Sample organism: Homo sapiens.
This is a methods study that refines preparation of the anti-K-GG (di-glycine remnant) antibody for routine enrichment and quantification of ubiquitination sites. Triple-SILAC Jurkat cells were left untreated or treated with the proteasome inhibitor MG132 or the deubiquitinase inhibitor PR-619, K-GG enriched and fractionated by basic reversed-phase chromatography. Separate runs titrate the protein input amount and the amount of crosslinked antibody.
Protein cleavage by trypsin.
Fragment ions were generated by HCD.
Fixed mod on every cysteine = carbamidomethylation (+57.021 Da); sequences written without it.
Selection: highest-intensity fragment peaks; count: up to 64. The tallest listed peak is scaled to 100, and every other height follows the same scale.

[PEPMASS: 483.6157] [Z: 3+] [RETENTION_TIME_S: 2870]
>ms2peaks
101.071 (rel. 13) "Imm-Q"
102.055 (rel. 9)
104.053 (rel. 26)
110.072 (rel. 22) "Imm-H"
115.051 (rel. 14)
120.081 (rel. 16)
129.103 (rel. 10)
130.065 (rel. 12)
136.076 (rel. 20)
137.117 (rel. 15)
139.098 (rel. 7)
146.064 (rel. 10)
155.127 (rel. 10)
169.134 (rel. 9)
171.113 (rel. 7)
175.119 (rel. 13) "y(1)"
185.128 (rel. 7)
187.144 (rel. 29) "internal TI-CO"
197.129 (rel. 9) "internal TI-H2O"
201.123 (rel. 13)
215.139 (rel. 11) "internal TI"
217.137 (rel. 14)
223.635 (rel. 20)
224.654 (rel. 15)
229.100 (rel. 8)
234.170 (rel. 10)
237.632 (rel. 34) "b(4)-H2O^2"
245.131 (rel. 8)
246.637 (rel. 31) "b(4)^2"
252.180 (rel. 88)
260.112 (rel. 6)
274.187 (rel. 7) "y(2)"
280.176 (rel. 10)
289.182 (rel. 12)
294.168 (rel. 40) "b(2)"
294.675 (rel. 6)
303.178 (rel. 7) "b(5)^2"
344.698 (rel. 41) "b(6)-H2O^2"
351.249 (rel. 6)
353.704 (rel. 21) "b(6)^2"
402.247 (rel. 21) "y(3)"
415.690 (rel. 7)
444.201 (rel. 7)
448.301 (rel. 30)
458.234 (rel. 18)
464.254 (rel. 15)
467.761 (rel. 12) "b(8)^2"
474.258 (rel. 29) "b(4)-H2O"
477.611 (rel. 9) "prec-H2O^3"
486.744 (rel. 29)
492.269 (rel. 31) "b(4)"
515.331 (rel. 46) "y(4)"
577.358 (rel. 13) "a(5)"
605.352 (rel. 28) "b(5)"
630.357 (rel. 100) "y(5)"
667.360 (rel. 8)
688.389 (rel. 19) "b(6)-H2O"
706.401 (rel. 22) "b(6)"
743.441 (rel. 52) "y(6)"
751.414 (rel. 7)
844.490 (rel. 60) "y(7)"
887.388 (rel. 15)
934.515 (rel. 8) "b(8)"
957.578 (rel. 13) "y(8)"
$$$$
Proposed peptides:
* RHPTITLDLQVR	confident
Modifications: none | Residues whose order the peaks leave open: R1-H2, P3-T4